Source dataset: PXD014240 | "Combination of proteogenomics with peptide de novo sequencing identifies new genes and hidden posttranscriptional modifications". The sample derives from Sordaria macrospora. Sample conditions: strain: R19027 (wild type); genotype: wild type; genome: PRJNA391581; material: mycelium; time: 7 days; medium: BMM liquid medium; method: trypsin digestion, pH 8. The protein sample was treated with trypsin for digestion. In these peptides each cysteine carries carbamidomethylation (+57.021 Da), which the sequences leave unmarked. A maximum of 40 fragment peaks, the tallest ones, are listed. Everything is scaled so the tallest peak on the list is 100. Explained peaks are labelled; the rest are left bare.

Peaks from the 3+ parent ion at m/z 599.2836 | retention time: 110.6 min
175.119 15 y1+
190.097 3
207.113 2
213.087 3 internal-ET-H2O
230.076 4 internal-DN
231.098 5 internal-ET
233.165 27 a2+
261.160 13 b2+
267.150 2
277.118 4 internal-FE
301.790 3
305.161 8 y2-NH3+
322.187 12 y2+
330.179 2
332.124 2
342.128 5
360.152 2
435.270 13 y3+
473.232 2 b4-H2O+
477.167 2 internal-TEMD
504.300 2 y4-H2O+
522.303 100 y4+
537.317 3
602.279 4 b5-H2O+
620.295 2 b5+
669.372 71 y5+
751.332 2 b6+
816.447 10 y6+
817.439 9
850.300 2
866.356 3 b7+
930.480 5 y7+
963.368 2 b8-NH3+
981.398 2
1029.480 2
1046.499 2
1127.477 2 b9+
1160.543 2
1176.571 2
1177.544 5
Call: LFETEMDNFFSLFR
Estimated probability: 99%
Other candidates: none in contention
Formula: C84H118N18O24S
Theoretical neutral mass: 1794.8287 Da
Precursor error: +0.1 ppm
Explained intensity: 86%
Backbone bonds with an ion: 10 of 13
Protein's organism: Sordaria macrospora
Measured neutral mass: 1794.829 Da
Residues the ladder does not order: L1-F2, E3-E5